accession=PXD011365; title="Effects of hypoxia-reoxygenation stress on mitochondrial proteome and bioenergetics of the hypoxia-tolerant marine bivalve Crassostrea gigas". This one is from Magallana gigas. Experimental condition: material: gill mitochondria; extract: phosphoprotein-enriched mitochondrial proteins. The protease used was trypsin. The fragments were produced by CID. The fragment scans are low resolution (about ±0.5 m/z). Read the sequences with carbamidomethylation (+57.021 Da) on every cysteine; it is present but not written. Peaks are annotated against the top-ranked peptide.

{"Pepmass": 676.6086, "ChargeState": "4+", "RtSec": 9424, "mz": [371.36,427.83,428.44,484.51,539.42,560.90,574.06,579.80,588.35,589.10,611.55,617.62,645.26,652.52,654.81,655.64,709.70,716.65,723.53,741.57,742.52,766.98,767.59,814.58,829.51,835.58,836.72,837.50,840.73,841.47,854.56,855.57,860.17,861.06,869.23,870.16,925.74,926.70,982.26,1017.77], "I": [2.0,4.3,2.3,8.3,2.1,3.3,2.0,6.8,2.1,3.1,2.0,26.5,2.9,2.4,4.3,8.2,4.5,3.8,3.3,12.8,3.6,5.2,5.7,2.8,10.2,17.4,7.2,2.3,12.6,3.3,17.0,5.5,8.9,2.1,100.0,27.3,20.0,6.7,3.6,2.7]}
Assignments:
588.35: y10++
766.98: y13++
840.73: y14++
869.23: y15++
925.74: y16++
617.62: y16+++
982.26: y17++
1017.77: y18++
741.57: b7
854.56: b8
484.51: b9++
860.17: y15-H2O++
742.52: b7 isotope
855.57: b8 isotope
Assignment: SLQDIIAILGM[+15.9949]DELSEEDKLTVVR 90%
PTMs: oxidation on M11
Elemental formula: C116H199N29O42S
Precursor mass error: +0.2 ppm
Bond coverage: 7 of 23
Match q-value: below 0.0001
Precursor neutral mass: 2702.405 Da
Order not fixed by the main ion series: S1-I6, D12-L14, S15-R24